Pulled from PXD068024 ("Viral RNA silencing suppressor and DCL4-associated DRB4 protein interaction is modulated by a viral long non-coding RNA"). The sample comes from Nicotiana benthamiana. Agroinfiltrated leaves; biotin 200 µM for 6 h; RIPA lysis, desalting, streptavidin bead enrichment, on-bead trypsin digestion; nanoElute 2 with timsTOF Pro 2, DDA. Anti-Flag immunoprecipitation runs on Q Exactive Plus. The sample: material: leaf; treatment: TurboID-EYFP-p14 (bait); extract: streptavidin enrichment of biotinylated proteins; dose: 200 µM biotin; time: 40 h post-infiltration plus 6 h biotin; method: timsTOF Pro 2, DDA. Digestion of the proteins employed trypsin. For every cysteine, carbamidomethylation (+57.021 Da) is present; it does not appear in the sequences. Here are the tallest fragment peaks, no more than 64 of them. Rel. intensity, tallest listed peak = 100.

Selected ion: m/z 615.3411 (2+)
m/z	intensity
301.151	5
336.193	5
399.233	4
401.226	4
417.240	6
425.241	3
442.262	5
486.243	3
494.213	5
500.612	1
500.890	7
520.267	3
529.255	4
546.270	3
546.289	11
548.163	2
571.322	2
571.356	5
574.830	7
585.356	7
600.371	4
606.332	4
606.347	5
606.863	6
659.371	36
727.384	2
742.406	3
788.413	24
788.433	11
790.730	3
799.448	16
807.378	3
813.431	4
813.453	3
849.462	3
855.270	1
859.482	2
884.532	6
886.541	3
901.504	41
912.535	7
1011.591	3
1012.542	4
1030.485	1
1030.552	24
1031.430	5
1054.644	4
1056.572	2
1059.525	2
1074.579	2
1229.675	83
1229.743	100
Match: AKELELELER
Confidence: 99%
Mods: none
Molecular formula: C53H92N14O19
Mass error: +1.1 ppm
Backbone bonds with an ion: 6 of 9
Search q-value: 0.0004
Protein: Myosin-9 (LOC107759966, A0A1S3X1A6)
Position in protein: 98-107
Order not shown by the fragments: A1-K2, L8-R10
Fragment annotation: 399.233 = y3-18, 417.240 = y3, 425.241 = b4-17, 442.262 = b4, 529.255 = y4-17, 546.289 = y4, 606.332 = prec-18^2, 659.371 = y5, 788.413 = y6, 813.431 = b7, 901.504 = y7, 1012.542 = y8-18, 1030.552 = y8, 1229.675 = prec